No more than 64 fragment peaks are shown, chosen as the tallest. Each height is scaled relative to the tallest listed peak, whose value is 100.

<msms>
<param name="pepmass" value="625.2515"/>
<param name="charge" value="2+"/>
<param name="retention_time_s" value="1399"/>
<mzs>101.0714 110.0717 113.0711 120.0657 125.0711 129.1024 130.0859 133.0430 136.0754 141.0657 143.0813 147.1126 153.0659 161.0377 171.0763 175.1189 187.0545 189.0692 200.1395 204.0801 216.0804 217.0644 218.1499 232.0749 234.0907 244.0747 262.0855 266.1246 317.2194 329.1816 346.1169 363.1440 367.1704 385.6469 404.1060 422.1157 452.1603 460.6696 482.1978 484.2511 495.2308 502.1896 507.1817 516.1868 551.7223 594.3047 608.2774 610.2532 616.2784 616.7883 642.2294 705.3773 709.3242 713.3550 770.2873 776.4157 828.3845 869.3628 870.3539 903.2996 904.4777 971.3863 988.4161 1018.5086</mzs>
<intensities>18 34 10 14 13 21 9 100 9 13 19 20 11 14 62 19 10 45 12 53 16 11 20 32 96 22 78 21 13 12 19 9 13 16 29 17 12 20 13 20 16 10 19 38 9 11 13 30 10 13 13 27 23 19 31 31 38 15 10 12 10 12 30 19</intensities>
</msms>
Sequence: C[Carbamidomethyl]TC[Carbamidomethyl]N[Deamidated]GATHQVT [0.99]
PTMs: carbamidomethylation on C1, carbamidomethylation on C3 and deamidation on N4 | Molecular formula: C47H76N16O20S2 | Mass error: +1.7 ppm | Intensity explained: 45% | Backbone bonds with an ion: 7 of 10 | Source protein: IgGFc-binding protein (FCGBP, Q9Y6R7) | Protein's organism: Homo sapiens | Stretches of unproven order: C1-T2, G5-T7
Assigned peaks: y1 = 120.07, y4 = 484.25, y7 = 713.36, y8 = 828.38, y9 = 988.42, b2 = 262.09, b3 = 422.12, b8 = 903.30, b8++ = 452.16, b9++ = 516.19, y3-H2O = 329.18, y9-NH3 = 971.39, b2-H2O = 244.07, b3-H2O = 404.11, b9-H2O++ = 507.18, a1 = 133.04, a2 = 234.09, internal HQ = 266.12, internal THQ = 367.17, imm(Q) = 101.07, imm(H) = 110.07

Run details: Sample species: Homo sapiens. Recorded for this sample: material: colorectal tissue, microdissected cells (FFPE); clinical group: adenoma. The fragments were produced by HCD.